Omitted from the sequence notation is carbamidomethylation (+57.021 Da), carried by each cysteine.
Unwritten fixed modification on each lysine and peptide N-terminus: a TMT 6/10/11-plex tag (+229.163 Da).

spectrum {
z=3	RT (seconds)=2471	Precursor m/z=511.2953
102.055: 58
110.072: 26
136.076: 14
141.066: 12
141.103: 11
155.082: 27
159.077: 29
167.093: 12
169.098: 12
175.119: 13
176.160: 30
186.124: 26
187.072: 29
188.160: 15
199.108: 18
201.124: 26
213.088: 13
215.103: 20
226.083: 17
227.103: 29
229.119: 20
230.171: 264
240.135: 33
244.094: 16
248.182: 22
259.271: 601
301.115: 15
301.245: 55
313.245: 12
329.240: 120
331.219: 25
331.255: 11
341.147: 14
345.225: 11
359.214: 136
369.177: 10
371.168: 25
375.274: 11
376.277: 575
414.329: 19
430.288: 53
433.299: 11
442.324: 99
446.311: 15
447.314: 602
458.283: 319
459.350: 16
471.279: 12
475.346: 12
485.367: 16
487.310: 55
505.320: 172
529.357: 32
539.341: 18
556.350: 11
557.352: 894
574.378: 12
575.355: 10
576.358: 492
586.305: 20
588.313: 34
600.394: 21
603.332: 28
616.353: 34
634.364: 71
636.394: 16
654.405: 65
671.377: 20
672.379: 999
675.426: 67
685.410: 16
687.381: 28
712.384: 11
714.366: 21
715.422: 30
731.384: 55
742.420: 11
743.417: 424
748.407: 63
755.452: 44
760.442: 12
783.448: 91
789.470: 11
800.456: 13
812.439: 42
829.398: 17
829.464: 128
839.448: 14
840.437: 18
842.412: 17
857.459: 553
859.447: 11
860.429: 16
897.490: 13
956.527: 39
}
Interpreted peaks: {"y1": 376.28, "y2": 447.31, "y3": 576.36, "y4": 675.43, "y5": 789.47, "b1": 359.21, "b2": 458.28, "b3": 557.35, "b4": 672.38, "b5": 743.42, "b6": 857.46, "b7": 956.53, "b3-H2O": 539.34, "b6-H2O": 839.45, "b6-NH3": 840.44, "a1": 331.22, "a2": 430.29, "a3": 529.36, "a5": 715.42, "a6": 829.46, "int(DA-CO)": 159.08, "int(DA)": 187.07, "int(VE-CO)": 201.12, "int(VD)": 215.10, "int(VE)": 229.12, "int(DAN)": 301.12, "imm E": 102.06, "intact tag": 230.17}
Possible identities:
1. EVVDANVEAK, probability 99%
Modifications: only the fixed ones
Molecular formula: C61[13C]8H116N14[15N]2O22
Error: -1.2 ppm
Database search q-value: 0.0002
Species: Bacillus subtilis
Residues whose order the peaks leave open: none
Looks chimeric with: VIDPENEEK (3+, m/z 510.95): b2 442.32, y2 505.32, y3 634.36, b4 654.41, y4 748.41, b5 783.45, b6 897.49

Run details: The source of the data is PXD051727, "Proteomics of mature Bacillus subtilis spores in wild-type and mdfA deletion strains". The sample material stems from Bacillus subtilis PY79. Conditions of this sample: strain: PY79; material: mature spores; extract: high pH reversed-phase peptide fraction; fraction: 1. Protein digestion was performed with trypsin. Source instrument: Orbitrap Fusion.